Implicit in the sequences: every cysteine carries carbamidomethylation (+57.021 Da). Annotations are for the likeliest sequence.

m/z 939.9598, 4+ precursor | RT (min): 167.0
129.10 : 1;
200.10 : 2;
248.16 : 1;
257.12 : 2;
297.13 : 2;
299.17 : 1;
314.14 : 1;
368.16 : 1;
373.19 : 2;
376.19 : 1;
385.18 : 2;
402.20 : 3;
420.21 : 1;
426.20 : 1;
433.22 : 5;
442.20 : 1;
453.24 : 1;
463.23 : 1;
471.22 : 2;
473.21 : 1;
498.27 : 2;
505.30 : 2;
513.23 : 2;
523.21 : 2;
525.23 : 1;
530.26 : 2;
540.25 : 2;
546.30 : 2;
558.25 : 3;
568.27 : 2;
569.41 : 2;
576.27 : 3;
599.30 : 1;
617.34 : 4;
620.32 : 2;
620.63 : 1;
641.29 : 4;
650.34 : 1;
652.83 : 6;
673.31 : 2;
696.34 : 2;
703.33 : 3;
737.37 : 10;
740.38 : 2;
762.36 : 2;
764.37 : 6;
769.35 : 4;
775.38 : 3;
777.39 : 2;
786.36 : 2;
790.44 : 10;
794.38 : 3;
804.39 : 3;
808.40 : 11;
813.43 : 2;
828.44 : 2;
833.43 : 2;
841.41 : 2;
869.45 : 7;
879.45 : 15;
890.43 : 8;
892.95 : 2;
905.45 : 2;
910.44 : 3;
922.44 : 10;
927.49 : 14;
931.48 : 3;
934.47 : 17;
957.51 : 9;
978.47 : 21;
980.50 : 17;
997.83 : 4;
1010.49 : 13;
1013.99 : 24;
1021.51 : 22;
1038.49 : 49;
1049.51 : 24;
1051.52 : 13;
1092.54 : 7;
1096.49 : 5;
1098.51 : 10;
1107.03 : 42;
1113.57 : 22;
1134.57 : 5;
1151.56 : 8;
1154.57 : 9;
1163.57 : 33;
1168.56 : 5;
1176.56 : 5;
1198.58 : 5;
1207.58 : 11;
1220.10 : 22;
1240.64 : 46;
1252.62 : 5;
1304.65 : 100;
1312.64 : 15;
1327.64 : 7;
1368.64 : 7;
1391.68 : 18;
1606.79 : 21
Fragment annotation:
y2+ +TK 248.16
y4+ +GD 420.21
y7+ +TCL 794.38
y8++ +F 471.22
y9+ +P 1038.49
y10+ +L 1151.56
y11+ +T 1252.62
y15+ 1606.79
b5+ 513.23
b6+ +Q 641.29
b7+ +Q 769.35
y1-H2O+ 129.10
y4-H2O+ 402.20
y10-NH3+ 1134.57
Sequence: APSEQQQPSESERPAGVPM[Oxidation]KPGSLTLPFTCLGDTK 0.90
Modifications: oxidation on M19
Precursor mass error: -0.9 ppm
Explained intensity: 13%
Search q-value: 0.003
Species: Toxoplasma gondii

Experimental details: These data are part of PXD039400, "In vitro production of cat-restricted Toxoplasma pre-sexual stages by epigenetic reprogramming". Organisms in this study: Homo sapiens and Toxoplasma gondii RH. Sample conditions: strain: RH AP2XII-1 mAID / AP2XI-2 mAID; material: infected human foreskin fibroblast cells; genotype: AP2XII-1 and AP2XI-2 conditional double knockdown (auxin-inducible degron); treatment: indole-3-acetic acid (AP2 depletion); time: 48 h; medium: DMEM with 10% fetal bovine serum. The digest was prepared with trypsin. Tandem mass spectra were obtained on Q Exactive HF.